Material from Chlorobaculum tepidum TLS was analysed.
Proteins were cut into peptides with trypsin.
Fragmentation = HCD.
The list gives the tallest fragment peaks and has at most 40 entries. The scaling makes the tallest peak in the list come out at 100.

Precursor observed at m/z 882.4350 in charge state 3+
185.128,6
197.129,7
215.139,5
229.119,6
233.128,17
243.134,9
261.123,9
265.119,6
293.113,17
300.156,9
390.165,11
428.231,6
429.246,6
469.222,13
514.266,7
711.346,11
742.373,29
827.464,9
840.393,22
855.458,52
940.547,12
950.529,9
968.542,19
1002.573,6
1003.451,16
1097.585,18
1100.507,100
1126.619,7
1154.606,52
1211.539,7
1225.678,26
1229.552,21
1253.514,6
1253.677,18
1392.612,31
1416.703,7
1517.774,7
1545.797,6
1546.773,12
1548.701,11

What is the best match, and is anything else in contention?
  LREDVELIEGVYEPYELEMYR (confidence 99%)

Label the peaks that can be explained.
469.22 = y3, 711.35 = y5, 840.39 = y6, 1003.45 = y7, 1100.51 = y8, 1229.55 = y9, 1392.61 = y10, 1548.70 = y12, 514.27 = b4, 742.37 = b6, 855.46 = b7, 428.23 = b7++, 968.54 = b8, 1097.59 = b9, 1154.61 = b10, 1253.68 = b11, 1211.54 = y9-H2O, 950.53 = b8-H2O, 827.46 = a7, 940.55 = a8, 1225.68 = a11, 215.14 = internal EL-CO, 229.12 = internal VE, 233.13 = internal PY-CO, 243.13 = internal EL, 261.12 = internal PY, 265.12 = internal YE-CO, 293.11 = internal YE, 300.16 = internal IEG, 390.17 = internal YEP

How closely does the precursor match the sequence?
The computed m/z is 882.4316; the error is therefore +3.8 ppm.